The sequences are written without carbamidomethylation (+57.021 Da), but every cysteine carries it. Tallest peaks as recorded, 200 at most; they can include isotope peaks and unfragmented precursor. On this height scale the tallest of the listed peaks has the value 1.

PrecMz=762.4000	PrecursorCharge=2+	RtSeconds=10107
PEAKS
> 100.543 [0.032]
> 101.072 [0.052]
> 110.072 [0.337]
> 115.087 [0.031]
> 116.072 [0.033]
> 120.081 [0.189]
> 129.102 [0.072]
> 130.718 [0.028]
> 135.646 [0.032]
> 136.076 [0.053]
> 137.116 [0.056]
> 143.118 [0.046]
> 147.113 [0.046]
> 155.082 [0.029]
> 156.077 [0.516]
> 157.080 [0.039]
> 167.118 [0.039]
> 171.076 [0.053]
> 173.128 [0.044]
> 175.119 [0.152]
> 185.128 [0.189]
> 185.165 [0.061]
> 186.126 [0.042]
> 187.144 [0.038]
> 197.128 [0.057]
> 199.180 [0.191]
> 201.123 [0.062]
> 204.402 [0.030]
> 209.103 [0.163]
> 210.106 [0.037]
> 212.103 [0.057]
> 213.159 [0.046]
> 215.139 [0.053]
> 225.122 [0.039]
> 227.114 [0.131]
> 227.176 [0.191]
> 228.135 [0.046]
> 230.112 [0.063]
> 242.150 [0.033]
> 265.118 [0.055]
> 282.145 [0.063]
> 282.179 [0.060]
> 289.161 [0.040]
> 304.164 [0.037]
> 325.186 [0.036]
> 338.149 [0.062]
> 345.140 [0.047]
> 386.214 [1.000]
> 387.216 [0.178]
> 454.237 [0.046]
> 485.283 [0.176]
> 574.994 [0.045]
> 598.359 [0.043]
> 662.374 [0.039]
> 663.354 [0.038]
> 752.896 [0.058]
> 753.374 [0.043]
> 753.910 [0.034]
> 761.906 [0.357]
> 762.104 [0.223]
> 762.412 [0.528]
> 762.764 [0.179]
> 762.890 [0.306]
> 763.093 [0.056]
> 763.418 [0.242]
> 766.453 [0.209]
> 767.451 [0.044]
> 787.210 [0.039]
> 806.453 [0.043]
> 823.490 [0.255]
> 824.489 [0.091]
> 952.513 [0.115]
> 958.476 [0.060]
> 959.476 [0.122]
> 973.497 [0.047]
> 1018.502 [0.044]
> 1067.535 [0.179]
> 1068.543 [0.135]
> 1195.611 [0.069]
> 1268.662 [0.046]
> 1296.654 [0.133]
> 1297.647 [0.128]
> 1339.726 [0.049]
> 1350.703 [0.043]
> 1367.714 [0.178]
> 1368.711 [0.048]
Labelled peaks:
- 175.119: y1 +R
- 289.161: y3 +GG
- 386.214: y4 +P
- 485.283: y5 +V
- 598.359: y6 +L
- 766.453: y8 +PA
- 823.490: y9 +G
- 952.513: y10 +E
- 1067.535: y11 +D
- 1195.611: y12 +Q
- 1296.654: y13 +T
- 227.176: b2 +LL
- 806.453: y9-NH3
- 199.180: a2
- 752.896: precursor-H2O++
- 155.082: int. GP
- 185.128: int. AL
- 185.165: int. LV-CO
- 187.144: int. LT-CO
- 197.128: int. VP
- 212.103: int. PGG
- 213.159: int. LV
- 215.139: int. LT
- 230.112: int. TQ
- 282.179: int. PAL
- 345.140: int. TQD
- 101.072: immonium Q
- 387.216: y4 13C
- 767.451: y8 13C
- 824.489: y9 13C
- 1068.543: y11 13C
- 1297.647: y13 13C
Match: LLTQDEGPALVPGGR at M+1
Confidence in the match: 90%
Close rivals: none
PTMs: none
Molecular formula: C66H111N19O22
Monoisotopic mass: 1521.8151 Da
Intensity explained: 44%
Bonds covered: 11 of 14
Protein: Iron-sulfur cluster assembly factor IBA57, mitochondrial (IBA57, Q5T440)
Residues: 198-212
Neutral mass: 1522.785 Da (M+1 peak)
Order not shown by the fragments: P8-A9

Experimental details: In terms of species, the sample is from Homo sapiens. The sample: material: formalin-fixed paraffin-embedded tumor tissue; clinical group: diffuse large B-cell lymphoma; mixed: patient tumor and super-SILAC cell line standard; extract: tryptic peptides, strong anion exchange fractionation. enzyme=trypsin. The fragmentation method was HCD.